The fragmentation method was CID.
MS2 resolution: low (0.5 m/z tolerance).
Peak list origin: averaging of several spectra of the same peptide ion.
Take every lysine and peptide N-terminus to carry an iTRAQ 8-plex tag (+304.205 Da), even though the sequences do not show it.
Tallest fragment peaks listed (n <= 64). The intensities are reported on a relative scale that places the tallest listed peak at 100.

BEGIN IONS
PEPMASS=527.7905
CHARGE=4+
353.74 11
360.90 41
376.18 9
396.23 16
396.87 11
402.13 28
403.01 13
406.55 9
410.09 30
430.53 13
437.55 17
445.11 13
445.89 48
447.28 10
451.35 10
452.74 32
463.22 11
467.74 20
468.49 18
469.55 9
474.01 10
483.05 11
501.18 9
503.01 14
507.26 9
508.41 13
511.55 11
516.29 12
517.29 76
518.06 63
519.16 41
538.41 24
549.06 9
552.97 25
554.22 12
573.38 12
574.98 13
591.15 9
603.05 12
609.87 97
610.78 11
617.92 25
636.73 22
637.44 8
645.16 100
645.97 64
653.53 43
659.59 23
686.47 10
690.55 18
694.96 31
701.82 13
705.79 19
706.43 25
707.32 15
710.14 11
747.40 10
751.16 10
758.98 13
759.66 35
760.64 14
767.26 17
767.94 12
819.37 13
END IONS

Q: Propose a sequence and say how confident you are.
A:
* SAQDIANAELAPTHPIR, 99%

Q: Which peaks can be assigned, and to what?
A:
| m/z | ion |
|---|---|
| 360.90 | y6++ |
| 452.74 | y8++ +LA |
| 517.29 | y9++ +E |
| 552.97 | y10++ +A |
| 609.87 | y11++ +N |
| 645.16 | y12++ +A |
| 759.66 | y14++ +DI |
| 463.22 | b2+ +SA |
| 706.43 | b4+ +QD |
| 819.37 | b5+ +I |
| 538.41 | b8++ +ANA |
| 603.05 | b9++ +E |
| 659.59 | b10++ +L |
| 694.96 | b11++ +A |
| 707.32 | b4+ 13C |

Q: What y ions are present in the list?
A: y6, y8, y9, y10, y11, y12 and y14.

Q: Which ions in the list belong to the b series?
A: b2, b4, b5, b8, b9, b10 and b11.